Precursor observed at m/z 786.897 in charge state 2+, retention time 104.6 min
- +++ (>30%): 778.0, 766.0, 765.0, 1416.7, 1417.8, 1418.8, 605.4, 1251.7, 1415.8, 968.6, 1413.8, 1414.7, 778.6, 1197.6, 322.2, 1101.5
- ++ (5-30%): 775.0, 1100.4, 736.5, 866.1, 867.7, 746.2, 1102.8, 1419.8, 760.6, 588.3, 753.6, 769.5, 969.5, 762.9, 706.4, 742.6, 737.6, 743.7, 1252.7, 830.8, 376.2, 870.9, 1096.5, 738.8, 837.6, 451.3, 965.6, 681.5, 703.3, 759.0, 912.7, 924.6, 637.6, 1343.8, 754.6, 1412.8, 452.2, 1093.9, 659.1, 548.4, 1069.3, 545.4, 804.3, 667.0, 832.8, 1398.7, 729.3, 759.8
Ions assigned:
y2 322.2
y3 451.3
y5 605.4
y6 706.4
y8 965.6
y9 1096.5
y10 1197.6
b1 376.2
b4 736.5
b6 968.6
b9 1251.7
b10 1398.7
prec-18^2+ 778.0
b4 13C 737.6
b6 13C 969.5
b9 13C 1252.7
Candidates:
#1 (+304.21)-ATMQMTPGEFR	99%
Formula: C61[13C]7H110N16[15N]2O20S2; Calculated monoisotopic mass: 1571.7761 Da; Bonds covered: 9 of 10; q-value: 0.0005

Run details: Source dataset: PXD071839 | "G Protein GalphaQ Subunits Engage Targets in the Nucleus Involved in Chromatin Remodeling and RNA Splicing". The specimen is from Homo sapiens. Sample conditions: strain: HEK293A; material: cells; extract: streptavidin pulldown of biotinylated proteins; multiplexed conditions: Galphaq(Q209L)-TurboID, Galphaq(wild type)-TurboID, TurboID-CaaX control. Enzyme: trypsin. Run on Orbitrap Fusion, fragmented with CID. MS2 resolution: low (0.5 m/z tolerance).